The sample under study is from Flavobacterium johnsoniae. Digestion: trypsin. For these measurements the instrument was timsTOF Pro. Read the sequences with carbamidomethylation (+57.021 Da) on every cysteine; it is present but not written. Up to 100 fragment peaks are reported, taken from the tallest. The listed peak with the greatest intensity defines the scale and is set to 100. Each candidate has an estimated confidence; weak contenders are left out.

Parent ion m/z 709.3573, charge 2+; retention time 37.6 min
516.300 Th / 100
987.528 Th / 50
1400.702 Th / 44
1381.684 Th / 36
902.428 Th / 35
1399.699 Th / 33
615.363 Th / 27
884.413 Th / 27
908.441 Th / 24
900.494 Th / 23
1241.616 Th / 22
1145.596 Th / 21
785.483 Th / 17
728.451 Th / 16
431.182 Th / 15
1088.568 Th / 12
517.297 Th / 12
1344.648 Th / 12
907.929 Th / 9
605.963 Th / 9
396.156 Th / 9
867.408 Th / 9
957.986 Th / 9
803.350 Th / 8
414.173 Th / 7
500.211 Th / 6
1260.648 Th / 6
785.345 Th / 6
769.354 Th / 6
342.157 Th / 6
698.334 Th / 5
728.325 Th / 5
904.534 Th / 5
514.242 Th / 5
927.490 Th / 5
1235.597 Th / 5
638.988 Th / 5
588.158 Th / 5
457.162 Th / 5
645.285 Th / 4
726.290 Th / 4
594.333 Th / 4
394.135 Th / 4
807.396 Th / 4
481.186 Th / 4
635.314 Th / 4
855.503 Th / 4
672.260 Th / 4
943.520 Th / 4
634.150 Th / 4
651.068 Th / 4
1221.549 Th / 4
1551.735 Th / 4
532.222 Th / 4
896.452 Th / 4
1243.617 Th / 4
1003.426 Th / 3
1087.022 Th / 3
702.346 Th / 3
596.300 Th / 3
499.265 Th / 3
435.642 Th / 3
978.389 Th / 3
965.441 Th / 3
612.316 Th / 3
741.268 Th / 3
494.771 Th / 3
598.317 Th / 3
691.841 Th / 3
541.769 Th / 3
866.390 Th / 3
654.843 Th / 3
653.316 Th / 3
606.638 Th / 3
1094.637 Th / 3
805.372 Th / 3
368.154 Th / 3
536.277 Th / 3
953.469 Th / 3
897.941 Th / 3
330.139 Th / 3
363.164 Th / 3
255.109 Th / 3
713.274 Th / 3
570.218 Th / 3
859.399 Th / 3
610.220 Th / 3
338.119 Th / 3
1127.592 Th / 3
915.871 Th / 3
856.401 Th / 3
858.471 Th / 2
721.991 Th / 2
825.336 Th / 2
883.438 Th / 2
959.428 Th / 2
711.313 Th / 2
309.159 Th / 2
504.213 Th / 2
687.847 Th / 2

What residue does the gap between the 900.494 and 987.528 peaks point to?
The residue mass of serine (S) is 87.032, which matches the gap of 87.034.

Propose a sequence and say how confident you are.
GTNGTSN[Deamidated]GIVPMLR [very strong]

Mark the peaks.
516.300 [y4], 615.363 [y5 +V], 728.451 [y6 +I], 785.483 [y7 +G], 900.494 [y8 +N[Deamidated]], 987.528 [y9 +S], 1088.568 [y10 +T], 1145.596 [y11 +G], 330.139 [b4], 431.182 [b5 +T], 803.350 [b9], 902.428 [b10 +V], 1243.617 [b13 +PML], 499.265 [y4-NH3], 536.277 [y10-NH3^2], 1127.592 [y11-H2O], 1241.616 [y12-H2O], 255.109 [b3-H2O], 500.211 [b6-H2O], 672.260 [b8-H2O], 785.345 [b9-H2O], 884.413 [b10-H2O]